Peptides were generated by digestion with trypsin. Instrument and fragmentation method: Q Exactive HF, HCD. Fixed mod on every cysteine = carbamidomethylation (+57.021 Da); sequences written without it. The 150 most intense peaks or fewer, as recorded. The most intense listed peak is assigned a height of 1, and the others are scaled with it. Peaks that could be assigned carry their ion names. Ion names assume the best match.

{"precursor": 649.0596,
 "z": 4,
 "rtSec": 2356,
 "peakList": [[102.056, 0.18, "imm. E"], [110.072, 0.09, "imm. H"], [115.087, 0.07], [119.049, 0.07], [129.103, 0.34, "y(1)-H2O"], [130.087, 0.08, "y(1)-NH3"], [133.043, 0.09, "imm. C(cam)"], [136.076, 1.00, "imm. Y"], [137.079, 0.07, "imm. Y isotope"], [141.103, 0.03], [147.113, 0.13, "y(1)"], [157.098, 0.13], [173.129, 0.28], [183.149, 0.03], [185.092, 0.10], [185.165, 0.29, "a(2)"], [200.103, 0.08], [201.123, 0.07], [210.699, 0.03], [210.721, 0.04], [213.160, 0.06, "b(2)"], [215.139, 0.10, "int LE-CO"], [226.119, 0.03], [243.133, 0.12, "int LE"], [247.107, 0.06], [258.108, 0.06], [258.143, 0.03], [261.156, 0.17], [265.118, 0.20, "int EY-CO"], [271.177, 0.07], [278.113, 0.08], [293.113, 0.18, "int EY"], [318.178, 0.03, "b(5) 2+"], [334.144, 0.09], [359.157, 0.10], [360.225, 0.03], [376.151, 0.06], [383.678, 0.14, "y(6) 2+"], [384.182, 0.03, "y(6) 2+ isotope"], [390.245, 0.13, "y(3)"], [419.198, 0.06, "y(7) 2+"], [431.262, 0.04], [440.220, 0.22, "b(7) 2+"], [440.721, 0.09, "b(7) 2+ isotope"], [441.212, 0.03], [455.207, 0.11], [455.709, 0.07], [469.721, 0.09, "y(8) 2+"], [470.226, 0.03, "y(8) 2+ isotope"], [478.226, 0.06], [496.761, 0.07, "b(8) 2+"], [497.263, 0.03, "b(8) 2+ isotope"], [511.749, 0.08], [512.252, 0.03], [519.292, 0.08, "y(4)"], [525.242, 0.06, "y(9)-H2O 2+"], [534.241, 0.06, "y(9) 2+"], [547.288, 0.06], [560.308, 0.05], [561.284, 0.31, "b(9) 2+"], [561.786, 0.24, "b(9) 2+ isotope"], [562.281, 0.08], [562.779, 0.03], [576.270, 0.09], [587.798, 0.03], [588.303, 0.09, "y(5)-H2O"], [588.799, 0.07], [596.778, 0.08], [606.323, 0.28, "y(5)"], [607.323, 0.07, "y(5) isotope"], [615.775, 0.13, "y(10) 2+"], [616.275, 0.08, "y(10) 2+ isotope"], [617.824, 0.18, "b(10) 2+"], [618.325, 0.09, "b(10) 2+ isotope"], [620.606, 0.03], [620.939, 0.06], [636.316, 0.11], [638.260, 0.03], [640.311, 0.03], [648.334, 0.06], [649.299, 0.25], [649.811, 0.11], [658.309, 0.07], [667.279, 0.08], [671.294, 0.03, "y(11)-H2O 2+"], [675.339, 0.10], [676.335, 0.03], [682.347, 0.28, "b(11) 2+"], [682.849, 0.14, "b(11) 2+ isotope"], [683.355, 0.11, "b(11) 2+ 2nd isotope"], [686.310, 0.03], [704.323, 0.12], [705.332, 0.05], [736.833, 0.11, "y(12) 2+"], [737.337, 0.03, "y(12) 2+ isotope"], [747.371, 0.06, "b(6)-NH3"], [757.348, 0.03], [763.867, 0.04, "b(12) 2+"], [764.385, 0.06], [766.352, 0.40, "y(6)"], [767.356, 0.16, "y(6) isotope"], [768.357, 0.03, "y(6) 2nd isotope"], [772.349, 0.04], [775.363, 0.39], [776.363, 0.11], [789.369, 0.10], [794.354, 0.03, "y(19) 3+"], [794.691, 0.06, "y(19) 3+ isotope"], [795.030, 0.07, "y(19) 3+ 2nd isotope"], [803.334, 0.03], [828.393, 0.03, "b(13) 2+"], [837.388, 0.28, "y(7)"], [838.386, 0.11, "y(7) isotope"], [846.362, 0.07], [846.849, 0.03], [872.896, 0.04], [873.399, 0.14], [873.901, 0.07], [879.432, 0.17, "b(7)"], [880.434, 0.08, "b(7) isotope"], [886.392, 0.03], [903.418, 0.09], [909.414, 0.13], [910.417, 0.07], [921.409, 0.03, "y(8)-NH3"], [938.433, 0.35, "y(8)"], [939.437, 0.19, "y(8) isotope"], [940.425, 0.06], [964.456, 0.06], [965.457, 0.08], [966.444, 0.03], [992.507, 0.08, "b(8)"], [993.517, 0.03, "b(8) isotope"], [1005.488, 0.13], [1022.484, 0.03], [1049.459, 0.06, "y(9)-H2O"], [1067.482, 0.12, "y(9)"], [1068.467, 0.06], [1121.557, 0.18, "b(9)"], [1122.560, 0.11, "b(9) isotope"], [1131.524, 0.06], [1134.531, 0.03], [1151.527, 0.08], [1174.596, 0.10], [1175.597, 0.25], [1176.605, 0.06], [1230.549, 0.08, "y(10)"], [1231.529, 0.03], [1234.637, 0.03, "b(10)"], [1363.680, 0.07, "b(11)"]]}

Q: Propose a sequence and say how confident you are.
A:
1) IVHREEDLELEYETACSESRK	near certain, 99%

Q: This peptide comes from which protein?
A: Pyruvate carboxylase (pycA, Q18CA4), residues 174 to 194.

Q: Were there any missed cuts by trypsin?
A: After R4 and R20; 2 in total.

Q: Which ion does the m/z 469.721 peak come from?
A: m/z 469.721 is labelled y(8) 2+, which refers to the last 8 residues (TACSESRK), charge 2+.

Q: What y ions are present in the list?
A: y1, y3, y4, y5, y6, y7, y8, y9, y10, y12 and y19.